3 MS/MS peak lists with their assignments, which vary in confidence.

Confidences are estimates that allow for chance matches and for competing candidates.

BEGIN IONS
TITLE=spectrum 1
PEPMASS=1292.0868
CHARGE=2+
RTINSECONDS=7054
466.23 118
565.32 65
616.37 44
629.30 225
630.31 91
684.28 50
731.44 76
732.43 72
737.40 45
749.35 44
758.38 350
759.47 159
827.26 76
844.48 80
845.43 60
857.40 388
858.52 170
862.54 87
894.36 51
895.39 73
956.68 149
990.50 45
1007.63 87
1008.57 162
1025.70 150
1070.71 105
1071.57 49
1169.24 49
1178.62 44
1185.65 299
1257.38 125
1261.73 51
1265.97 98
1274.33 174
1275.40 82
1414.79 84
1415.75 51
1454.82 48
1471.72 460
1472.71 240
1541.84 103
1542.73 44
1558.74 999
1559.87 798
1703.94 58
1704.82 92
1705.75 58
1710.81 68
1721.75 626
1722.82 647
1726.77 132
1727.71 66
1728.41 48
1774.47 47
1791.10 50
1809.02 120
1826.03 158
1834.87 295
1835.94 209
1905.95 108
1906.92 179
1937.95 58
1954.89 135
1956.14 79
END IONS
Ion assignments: 466.23 = y3 +YQR, 629.30 = y4 +Y, 758.38 = y5 +E, 857.40 = y6 +V, 956.68 = y7 +V, 1185.65 = y9 +DN, 1414.79 = y11 +ND, 1471.72 = y12 +G, 1558.74 = y13 +S, 1721.75 = y14 +Y, 1834.87 = y15 +L, 1905.95 = y16 +A, 749.35 = b7, 862.54 = b8 +L, 1025.70 = b9 +Y, 1726.77 = b16, 1826.03 = b17 +V, 1954.89 = b18 +E, 1704.82 = y14-NH3, 1169.24 = y20-H2O 2+, 731.44 = b7-H2O, 844.48 = b8-H2O, 1007.63 = b9-H2O, 1008.57 = b9-NH3, 1937.95 = b18-NH3, 1070.71 = y8 or y18 2+, 630.31 = y4 iso1, 759.47 = y5 iso1, 858.52 = y6 iso1, 1415.75 = y11 iso1, 1472.71 = y12 iso1, 1559.87 = y13 iso1, 1705.75 = y14-NH3 iso1, 1722.82 = y14 iso1, 1727.71 = b16 iso1, 1835.94 = y15 iso1
Putative peptide: IDTNSFALYSGNDDNVVEYYQR
Match probability: 99%
Calculated mass: 2582.1561 Da; Share of listed intensity explained: 80%; Order not fixed by the main ion series: I1-F6, N12-D13, D14-N15, Y20-R22

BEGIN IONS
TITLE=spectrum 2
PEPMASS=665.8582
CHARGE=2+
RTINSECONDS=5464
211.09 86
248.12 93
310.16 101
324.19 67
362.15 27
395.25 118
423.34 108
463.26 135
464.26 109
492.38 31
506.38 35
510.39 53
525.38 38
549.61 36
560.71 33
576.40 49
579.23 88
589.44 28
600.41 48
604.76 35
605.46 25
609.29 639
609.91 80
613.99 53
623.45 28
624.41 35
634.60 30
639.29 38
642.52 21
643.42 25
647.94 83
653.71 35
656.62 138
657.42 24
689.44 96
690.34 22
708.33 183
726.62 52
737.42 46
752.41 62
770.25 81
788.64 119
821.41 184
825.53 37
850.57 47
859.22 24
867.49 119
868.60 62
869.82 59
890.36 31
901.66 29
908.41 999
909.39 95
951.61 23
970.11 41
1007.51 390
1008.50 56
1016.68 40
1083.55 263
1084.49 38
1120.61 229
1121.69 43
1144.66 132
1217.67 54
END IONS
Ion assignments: 248.12 = y2 +TK, 464.26 = y4 +TD, 579.23 = y5 +D, 708.33 = y6 +E, 821.41 = y7 +L, 908.41 = y8 +S, 1007.51 = y9 +V, 1120.61 = y10 +L, 1217.67 = y11 +P, 609.29 = y11 2+, 211.09 = b2 +LP, 324.19 = b3 +L, 423.34 = b4 +V, 510.39 = b5 +S, 623.45 = b6 +L, 752.41 = b7 +E, 867.49 = b8 +D, 1083.55 = b10 +TD, 890.36 = y8-H2O, 492.38 = b5-H2O, 605.46 = b6-H2O, 395.25 = a4, 656.62 = prec-H2O 2+, 868.60 = b8 iso1, 909.39 = y8 iso1, 1008.50 = y9 iso1, 1084.49 = b10 iso1, 1121.69 = y10 iso1
Putative peptide: LPLVSLEDTDTK
Match probability: 99%
Calculated mass: 1329.7028 Da; Share of listed intensity explained: 71%; Order not fixed by the main ion series: T9-D10, T11-K12

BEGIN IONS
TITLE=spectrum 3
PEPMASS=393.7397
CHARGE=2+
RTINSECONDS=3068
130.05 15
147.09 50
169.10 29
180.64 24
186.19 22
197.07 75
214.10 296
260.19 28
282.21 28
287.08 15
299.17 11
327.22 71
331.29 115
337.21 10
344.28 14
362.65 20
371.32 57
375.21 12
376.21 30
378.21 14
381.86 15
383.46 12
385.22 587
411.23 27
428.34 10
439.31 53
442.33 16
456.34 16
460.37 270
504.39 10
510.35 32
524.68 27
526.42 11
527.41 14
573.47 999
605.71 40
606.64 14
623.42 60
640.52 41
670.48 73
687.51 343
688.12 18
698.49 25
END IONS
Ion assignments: 147.09 = y1 +K, 260.19 = y2 +L, 331.29 = y3 +A, 460.37 = y4 +E, 573.47 = y5 +I, 687.51 = y6 +N, 214.10 = b2 +VN, 327.22 = b3 +I, 640.52 = b6 +EAL, 670.48 = y6-NH3, 197.07 = b2-NH3, 439.31 = b4-NH3, 510.35 = b5-NH3, 623.42 = b6-NH3, 186.19 = a2, 385.22 = prec-H2O 2+
Putative peptide: VNIEALK
Match probability: 50%
Runners-up: VNLEALK [50%]
The I/L forms fit the peaks equally well.

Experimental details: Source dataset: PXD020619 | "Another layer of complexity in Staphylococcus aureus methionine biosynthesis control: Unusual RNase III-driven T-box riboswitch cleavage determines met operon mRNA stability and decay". This sample is of Staphylococcus aureus subsp. aureus str. Newman origin. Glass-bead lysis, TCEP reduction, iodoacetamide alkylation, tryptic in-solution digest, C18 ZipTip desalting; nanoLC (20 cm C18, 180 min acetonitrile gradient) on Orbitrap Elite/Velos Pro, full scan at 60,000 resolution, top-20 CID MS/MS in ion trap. The peptides result from digestion with trypsin. Fragmentation = CID. Fragments were measured at unit resolution, so match them within 0.5 m/z.